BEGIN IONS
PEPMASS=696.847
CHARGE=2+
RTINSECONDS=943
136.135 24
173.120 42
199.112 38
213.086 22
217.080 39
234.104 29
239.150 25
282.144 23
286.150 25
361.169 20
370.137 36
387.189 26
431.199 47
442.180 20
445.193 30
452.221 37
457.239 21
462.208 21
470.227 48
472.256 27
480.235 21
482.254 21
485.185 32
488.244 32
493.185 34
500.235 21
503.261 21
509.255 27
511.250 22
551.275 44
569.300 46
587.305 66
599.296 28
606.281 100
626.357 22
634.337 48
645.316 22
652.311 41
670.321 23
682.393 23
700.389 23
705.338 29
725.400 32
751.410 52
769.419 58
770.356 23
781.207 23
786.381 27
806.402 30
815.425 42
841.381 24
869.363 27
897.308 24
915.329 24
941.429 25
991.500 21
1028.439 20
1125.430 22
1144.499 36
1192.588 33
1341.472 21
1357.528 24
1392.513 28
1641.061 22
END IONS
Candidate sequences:
  SLPTTSTVIDGSQS (confidence 90%)
Matched intensity: 28% | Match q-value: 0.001 | Protein match: Dyslexia-associated protein KIAA0319-like protein (KIAA0319L, Q8IZA0) | Protein positions: 420-433 | Precursor neutral mass: 1391.679 Da | Residues whose order the peaks leave open: S1-L2, P3-S6, D10-S12, Q13-S14
Marked peaks:
mz,ion
234.104,y2
493.185,y5
606.281,y6
705.338,y7
806.402,y8
1192.588,y12
587.305,b6
217.080,y2-NH3
482.254,b5-H2O
569.300,b6-H2O
670.321,b7-H2O
769.419,b8-H2O
387.189,internal PTTS
488.244,internal PTTST

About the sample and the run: The material is from Homo sapiens. Conditions of this sample: run type: fraction series; strain: IHW09060; material: HLA-homozygous B lymphoblastoid cells; medium: RPMI with 15% fetal bovine serum and sodium pyruvate; extract: HLA-DQ-bound peptides (SPVL3 antibody affinity eluate); fraction: RP-HPLC fraction 18. Digestion protocol: none (no protease). The instrument in this experiment was TripleTOF 5600.